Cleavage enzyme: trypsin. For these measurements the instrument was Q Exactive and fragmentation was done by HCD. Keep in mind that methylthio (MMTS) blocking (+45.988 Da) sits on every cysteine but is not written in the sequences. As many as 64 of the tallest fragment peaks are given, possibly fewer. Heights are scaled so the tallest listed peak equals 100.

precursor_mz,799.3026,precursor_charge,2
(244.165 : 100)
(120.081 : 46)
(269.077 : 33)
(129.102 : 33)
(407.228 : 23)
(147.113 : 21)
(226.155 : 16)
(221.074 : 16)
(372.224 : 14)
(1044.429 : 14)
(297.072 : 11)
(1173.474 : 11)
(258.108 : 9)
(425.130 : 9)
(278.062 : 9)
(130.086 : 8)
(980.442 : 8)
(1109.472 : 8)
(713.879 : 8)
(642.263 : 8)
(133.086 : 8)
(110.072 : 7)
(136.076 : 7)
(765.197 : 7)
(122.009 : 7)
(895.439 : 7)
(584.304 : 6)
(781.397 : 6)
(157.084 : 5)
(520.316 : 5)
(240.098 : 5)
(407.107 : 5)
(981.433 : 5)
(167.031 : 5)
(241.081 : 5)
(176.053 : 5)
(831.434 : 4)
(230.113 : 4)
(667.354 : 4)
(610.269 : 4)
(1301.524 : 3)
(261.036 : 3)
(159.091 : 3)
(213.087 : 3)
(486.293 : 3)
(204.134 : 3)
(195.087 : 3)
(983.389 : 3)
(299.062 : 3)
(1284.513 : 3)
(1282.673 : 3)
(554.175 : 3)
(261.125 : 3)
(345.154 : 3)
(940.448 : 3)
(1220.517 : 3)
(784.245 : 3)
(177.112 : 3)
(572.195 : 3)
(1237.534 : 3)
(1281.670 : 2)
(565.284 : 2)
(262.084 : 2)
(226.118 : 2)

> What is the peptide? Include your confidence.
1. FCQECNNM[Oxidation]LYPK (confidence 99%)

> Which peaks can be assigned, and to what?
147.11,y1
244.17,y2
407.23,y3
520.32,y4
667.35,y5
781.40,y6
895.44,y7
1044.43,y8
1173.47,y9
1301.52,y10
297.07,b2
425.13,b3
554.18,b4
129.10,y1-H2O
130.09,y1-NH3
226.16,y2-H2O
831.43,y7-CH4SO
1109.47,y9-CH4SO
1237.53,y10-CH4SO
1284.51,y10-NH3
642.26,y10-H2O²⁺
269.08,a2
230.11,internal-QE-CO
240.10,internal-QE-H2O
258.11,internal-QE
261.13,internal-M[Oxidation]L
262.08,internal-NM[Oxidation]
278.06,internal-CQ
407.11,internal-CQE
120.08,imm F
136.08,imm Y

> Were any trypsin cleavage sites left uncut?
Missed sites: 0.